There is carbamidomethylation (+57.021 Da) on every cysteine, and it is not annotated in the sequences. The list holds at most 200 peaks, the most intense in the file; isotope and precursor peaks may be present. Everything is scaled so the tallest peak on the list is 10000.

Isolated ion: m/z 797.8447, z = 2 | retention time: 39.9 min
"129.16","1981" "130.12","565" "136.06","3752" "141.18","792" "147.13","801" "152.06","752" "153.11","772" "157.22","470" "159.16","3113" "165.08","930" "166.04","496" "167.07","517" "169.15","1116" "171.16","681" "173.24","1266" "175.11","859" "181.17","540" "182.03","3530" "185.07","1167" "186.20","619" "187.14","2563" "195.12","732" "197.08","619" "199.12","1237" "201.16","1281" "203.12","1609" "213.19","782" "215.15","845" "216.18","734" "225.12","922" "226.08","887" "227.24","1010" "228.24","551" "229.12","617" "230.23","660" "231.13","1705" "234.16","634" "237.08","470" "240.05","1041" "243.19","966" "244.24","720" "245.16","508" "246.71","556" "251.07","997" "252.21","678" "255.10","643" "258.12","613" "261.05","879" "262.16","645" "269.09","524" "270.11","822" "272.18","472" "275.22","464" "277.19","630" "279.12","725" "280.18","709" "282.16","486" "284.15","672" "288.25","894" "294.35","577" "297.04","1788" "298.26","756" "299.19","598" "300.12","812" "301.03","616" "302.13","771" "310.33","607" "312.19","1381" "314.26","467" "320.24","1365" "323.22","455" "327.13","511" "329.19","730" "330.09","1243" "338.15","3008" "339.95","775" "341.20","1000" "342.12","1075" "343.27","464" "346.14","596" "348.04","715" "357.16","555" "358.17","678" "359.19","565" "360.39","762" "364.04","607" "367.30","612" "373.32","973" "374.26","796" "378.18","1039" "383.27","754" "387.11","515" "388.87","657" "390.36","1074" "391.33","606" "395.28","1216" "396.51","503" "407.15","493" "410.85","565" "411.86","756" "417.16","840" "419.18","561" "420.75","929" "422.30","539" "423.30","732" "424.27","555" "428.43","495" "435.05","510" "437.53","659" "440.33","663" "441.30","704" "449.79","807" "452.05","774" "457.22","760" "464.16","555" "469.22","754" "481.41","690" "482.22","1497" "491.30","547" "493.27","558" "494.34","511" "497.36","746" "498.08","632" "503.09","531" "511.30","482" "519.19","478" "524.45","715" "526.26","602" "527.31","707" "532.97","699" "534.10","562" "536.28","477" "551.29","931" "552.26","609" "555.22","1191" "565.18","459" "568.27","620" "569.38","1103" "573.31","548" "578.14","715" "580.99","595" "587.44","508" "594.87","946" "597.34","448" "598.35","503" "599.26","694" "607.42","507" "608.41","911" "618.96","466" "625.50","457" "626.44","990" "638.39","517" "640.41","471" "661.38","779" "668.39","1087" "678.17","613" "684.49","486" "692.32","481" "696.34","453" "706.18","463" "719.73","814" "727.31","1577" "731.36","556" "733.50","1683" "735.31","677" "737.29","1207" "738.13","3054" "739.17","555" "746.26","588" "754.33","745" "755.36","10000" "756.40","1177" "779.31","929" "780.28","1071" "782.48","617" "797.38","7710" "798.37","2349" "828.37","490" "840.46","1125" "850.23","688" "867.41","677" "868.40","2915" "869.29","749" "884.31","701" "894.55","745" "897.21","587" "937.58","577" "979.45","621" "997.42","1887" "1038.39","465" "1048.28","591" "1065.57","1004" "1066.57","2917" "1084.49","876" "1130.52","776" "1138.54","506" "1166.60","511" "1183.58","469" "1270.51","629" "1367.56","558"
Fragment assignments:
  182.03 y_1
  297.04 y_2
  727.31 y_6
  201.16 b_2
  338.15 b_3
  395.28 b_4
  482.22 b_5
  569.38 b_6
  755.36 b_8
  868.40 b_9
  997.42 b_10
  1084.49 b_11
  1183.58 b_12
  279.12 y_2-H2O
  320.24 b_3-H2O
  464.16 b_5-H2O
  551.29 b_6-H2O
  737.29 b_8-H2O
  979.45 b_10-H2O
  173.24 a_2
  378.18 b_8²⁺ or b_4-NH3
  136.06 Y immonium
  756.40 b_8 M+1
  869.29 b_9 M+1
Suggested sequence: SLHGSSGEIESVDDY
Confidence in the match: 99%
Modified residues: none; Molecular formula: C66H99N17O29; Calculated mass: 1593.6795 Da; Precursor error: -2.9 ppm; Intensity explained: 24%; Cleavages seen: 12 of 14; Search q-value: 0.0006; Organism: Homo sapiens

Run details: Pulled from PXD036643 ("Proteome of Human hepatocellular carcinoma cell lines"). Source species: Homo sapiens. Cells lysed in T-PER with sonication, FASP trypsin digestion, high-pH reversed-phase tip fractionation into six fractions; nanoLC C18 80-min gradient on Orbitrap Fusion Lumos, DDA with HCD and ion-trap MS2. Experimental condition: run type: fraction series; strain: HCCLM3; material: cultured cells; health: hepatocellular carcinoma; medium: DMEM with 10% fetal bovine serum; extract: whole-cell lysate tryptic peptides, high-pH reversed-phase fractionated; fraction: 1. Peptides were generated by digestion with trypsin. Fragmentation technique: HCD. Expect fragment mass errors of up to 0.5 m/z.